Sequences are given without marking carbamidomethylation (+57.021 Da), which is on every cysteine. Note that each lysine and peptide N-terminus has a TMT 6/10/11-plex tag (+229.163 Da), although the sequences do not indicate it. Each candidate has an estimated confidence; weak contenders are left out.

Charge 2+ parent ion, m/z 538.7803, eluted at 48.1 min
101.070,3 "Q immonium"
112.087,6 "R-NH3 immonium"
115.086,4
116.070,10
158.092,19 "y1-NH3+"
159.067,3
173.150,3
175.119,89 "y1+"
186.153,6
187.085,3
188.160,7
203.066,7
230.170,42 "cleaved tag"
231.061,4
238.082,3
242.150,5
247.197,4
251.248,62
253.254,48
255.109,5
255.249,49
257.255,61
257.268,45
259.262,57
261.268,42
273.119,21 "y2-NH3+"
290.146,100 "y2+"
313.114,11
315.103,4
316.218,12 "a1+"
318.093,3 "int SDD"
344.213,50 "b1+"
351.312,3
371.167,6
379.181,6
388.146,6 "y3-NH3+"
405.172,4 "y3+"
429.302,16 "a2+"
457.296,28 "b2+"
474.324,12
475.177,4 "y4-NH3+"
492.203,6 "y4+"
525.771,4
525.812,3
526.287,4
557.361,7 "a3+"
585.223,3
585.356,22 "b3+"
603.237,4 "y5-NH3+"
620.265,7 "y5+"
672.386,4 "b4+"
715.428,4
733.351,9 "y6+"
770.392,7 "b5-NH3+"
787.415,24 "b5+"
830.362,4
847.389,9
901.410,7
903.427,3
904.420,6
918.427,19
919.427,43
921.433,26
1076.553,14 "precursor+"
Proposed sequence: NLQSDDR, probability 99%
Modified residues: only the fixed ones
Molecular formula: C40[13C]4H74N13[15N]O17
Calculated mass: 1075.5461 Da
From protein: EF-hand domain-containing protein (MGAL_10B079680, A0A8B6CJY1)
Residues: 154-160
Protein's organism: Mytilus galloprovincialis

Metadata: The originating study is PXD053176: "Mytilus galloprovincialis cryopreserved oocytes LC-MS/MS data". Species sampled: Mytilus galloprovincialis. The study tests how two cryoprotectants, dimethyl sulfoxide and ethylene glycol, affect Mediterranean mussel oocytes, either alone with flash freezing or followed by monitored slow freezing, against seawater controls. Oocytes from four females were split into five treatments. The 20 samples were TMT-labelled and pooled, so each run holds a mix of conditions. Conditions of this sample: material: oocytes; multiplexed conditions: seawater control, DMSO 1.5 M, ethylene glycol 1.5 M, each cryoprotectant with flash freezing or monitored slow freezing; fraction: 1. Protease used: trypsin. The peptides were measured on LTQ Orbitrap Elite.